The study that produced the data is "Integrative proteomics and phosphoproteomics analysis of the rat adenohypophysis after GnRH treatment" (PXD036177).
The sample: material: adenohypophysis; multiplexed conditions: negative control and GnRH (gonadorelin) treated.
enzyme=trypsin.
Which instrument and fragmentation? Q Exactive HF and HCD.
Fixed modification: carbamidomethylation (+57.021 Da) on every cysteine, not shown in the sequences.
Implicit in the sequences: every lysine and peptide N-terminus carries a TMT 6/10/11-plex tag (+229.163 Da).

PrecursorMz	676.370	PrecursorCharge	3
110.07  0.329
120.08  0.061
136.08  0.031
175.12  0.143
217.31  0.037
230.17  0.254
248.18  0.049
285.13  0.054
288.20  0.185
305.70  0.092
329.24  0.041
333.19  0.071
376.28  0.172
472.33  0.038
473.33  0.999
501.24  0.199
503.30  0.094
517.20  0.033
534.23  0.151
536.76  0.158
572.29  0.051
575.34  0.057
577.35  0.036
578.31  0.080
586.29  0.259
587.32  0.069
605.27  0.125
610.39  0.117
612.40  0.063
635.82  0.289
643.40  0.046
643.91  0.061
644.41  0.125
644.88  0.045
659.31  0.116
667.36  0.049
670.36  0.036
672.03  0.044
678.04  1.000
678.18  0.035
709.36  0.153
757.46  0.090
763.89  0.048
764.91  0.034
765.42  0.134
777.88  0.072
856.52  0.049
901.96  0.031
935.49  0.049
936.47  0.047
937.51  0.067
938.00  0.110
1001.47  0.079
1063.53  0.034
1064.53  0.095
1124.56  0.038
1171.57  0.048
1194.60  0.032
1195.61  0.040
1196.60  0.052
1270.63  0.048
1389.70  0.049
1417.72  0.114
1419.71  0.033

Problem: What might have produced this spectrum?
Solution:
1) RENPCDAVVFHPK [near certain]

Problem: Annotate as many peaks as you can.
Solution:
376.28 y1 +K
473.33 y2 +P
610.39 y3 +H
305.70 y3^2
757.46 y4 +F
856.52 y5 +V
1001.47 b6
501.24 b6^2
536.76 b7^2 +A
1171.57 b8 +V
586.29 b8^2
1270.63 b9 +V
635.82 b9^2
1417.72 b10 +F
709.36 b10^2
777.88 b11^2 +H
670.36 p-H2O^3
285.13 internal-FH
110.07 imm H
120.08 imm F
230.17 whole tag

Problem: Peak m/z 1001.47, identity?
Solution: m/z: 1001.47 | Ion: b6 | Description: the first 6 residues (RENPCD), charge 1+